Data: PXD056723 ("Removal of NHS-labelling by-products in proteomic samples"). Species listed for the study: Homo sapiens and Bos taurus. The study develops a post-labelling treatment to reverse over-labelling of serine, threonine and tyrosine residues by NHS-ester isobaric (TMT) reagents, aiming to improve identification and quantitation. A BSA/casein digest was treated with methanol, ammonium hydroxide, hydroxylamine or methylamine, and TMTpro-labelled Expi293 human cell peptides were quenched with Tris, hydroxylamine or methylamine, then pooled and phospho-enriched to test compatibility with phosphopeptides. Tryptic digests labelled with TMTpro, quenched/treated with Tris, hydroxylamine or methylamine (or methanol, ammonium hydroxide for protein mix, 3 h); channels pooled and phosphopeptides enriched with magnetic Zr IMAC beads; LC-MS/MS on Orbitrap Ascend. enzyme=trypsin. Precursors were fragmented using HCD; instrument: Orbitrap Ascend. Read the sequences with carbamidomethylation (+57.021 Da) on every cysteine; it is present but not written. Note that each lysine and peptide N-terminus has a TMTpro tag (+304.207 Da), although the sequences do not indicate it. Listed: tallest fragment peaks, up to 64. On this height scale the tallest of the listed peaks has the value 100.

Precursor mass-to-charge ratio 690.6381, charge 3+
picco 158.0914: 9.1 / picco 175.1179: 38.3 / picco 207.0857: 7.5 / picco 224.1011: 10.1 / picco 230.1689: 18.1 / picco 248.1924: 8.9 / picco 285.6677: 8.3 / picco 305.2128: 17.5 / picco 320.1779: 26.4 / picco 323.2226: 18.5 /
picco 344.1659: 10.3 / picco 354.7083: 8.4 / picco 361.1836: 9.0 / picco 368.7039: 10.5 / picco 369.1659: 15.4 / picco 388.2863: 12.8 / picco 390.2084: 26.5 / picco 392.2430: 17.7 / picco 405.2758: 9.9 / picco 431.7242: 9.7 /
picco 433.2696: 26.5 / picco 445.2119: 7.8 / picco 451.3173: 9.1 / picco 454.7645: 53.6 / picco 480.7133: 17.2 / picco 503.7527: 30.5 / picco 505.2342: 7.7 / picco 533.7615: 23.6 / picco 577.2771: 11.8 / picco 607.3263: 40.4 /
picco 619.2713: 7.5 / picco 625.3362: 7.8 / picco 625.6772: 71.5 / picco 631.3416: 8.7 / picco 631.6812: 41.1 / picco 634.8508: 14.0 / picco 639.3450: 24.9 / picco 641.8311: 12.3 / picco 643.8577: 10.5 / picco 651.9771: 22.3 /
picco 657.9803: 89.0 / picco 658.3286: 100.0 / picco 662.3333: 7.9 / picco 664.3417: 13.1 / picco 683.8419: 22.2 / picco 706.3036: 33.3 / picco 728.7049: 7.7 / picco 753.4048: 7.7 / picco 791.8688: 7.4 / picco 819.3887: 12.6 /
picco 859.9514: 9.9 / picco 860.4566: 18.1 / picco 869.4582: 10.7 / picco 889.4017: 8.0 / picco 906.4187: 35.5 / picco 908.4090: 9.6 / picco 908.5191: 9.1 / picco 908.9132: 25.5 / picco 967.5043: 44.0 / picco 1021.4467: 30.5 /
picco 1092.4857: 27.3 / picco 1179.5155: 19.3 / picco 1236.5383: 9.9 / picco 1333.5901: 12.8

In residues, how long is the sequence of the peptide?
16 residues long.

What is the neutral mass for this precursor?
Computed: 2068.892 Da. Method: (m/z − 1.00728) × 3.

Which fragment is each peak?
- 158.0914: y1-NH3
- 175.1179: y1
- 285.6677: b2^2+
- 305.2128: cleaved tag
- 320.1779: b3-H3PO4^2+
- 368.7039: b4-H3PO4^2+
- 369.1659: b3^2+
- 390.2084: y3
- 405.2758: a1
- 433.2696: b1
- 480.7133: b6-H2O^2+
- 505.2342: y4
- 533.7615: b8-H3PO4^2+
- 577.2771: b9-H3PO4^2+
- 619.2713: y5
- 639.3450: b3-H3PO4
- 657.9803: precursor-H3PO4^3+
- 706.3036: y6
- 791.8688: b13-H3PO4^2+
- 819.3887: y7
- 889.4017: y8-NH3
- 906.4187: y8
- 1021.4467: y9
- 1092.4857: y10
- 1179.5155: y11
- 1236.5383: y12
- 1333.5901: y13

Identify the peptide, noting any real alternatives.
QHS[Phospho]PGSADSLSNDSQR 99%